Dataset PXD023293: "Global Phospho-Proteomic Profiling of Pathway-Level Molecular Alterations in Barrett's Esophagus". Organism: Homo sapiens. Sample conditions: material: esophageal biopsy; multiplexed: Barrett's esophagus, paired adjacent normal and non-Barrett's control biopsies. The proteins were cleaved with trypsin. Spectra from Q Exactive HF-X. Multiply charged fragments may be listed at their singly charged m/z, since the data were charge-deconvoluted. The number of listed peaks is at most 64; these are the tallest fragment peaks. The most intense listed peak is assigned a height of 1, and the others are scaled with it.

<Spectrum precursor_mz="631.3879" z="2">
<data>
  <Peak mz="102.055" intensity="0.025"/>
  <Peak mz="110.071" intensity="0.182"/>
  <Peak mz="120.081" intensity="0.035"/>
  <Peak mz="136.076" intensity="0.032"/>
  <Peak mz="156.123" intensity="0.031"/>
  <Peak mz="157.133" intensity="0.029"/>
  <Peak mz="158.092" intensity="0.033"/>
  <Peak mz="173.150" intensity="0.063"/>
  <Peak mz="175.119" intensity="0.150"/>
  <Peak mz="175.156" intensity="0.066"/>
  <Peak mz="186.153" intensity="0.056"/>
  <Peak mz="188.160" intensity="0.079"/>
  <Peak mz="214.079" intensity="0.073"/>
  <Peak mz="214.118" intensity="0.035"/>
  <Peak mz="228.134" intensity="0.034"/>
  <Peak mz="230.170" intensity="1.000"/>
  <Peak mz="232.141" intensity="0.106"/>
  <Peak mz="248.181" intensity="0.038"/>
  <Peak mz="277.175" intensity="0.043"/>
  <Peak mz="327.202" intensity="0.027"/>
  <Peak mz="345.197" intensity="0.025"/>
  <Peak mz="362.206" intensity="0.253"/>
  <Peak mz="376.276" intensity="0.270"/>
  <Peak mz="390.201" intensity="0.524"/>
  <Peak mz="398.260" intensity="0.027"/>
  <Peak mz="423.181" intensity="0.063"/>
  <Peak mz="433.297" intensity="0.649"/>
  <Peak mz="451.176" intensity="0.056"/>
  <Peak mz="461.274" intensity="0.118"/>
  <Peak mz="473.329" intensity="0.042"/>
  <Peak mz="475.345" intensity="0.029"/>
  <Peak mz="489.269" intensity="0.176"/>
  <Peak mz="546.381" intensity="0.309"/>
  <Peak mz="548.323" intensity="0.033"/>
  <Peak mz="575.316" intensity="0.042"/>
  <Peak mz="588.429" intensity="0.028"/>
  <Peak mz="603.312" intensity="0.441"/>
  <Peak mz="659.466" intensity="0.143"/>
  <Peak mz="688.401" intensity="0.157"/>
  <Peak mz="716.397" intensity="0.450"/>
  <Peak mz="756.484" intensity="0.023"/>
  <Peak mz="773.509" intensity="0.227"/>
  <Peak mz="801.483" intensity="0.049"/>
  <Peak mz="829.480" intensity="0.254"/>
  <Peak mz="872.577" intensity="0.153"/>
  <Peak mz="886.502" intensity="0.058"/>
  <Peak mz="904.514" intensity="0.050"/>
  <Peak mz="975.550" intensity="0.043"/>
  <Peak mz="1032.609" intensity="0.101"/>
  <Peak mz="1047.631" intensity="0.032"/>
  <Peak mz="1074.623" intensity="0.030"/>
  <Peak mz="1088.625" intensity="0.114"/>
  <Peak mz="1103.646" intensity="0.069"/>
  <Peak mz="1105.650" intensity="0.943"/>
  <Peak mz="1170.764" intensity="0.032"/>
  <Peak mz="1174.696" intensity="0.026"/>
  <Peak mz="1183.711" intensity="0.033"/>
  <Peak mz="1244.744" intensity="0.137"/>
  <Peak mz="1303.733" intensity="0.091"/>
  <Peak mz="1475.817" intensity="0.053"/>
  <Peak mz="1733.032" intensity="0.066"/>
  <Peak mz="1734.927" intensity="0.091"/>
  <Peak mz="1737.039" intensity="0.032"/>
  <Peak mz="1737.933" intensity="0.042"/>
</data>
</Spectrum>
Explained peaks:
376.276,y1 +K(tmt)
433.297,y2 +G
546.381,y3 +I
659.466,y4 +L
773.509,y5 +N
872.577,y6 +V
390.201,b1 +(tmt)-C(cam)
489.269,b2 +V
603.312,b3 +N
716.397,b4 +L
829.480,b5 +I
886.502,b6 +G
756.484,y5-NH3
362.206,a1
461.274,a2
575.316,a3
688.401,a4
801.483,a5
214.118,int. VN
228.134,int. NL
327.202,int. VNL
230.170,cleaved tag
Sequence: (tmt)-C(cam)VNLIGK(tmt) (confidence 99%)
Bonds covered: 6 of 6; From protein: Fibrillin-1 (FBN1, P35555); Residues: 1171-1177; Taxon: Homo sapiens